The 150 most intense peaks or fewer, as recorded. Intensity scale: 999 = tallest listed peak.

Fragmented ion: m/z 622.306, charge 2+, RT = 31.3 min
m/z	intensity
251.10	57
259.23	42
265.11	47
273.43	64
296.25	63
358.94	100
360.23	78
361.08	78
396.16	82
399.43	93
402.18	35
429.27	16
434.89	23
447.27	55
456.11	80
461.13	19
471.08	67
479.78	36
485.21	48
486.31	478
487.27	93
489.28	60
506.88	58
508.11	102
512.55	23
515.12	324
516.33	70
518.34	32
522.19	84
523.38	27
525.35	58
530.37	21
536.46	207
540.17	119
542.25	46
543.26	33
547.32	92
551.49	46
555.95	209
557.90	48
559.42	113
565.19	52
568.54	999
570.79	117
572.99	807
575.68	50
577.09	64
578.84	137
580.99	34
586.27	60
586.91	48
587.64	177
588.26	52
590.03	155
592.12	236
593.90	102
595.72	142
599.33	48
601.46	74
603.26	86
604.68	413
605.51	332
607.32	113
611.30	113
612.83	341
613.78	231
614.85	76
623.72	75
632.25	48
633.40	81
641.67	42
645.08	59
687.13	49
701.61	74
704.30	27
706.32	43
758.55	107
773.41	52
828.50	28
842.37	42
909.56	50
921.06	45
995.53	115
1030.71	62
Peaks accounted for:
- 399.43: y3+ +HSR
- 486.31: y4+ +S
- 633.40: y5+ +F
- 704.30: y6+ +A
- 572.99: y10++
- 540.17: b5+
- 611.30: b6+ +A
- 758.55: b7+ +F
- 522.19: b5-H2O+
- 612.83: precursor-H2O++
- 487.27: y4+ 13C
- 523.38: b5-H2O+ 13C
ID: VPEDVAFSHSR (95%)
Chemical formula: C54H82N16O18 | Calculated mass: 1242.5993 Da | Matched intensity: 25% | Backbone bonds with an ion: 5 of 10 | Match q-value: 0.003 | Source protein: Urease subunit alpha (ureC, P77837) | Protein positions: 329-339 | Precursor neutral mass: 1242.597 Da | Residues the ladder does not order: P2-V5, H9-R11

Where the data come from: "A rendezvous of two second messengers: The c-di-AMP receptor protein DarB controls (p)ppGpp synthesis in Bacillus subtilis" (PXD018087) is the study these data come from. Taxonomy: Bacillus subtilis subsp. subtilis str. 168. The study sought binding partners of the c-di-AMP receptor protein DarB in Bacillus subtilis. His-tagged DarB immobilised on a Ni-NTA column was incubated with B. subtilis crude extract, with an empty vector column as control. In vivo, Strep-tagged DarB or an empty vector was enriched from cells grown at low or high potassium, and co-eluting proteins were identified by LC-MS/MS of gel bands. Proteins were proteolysed with trypsin. Peptides were fragmented with CID. Fragment m/z values are accurate only to about 0.5.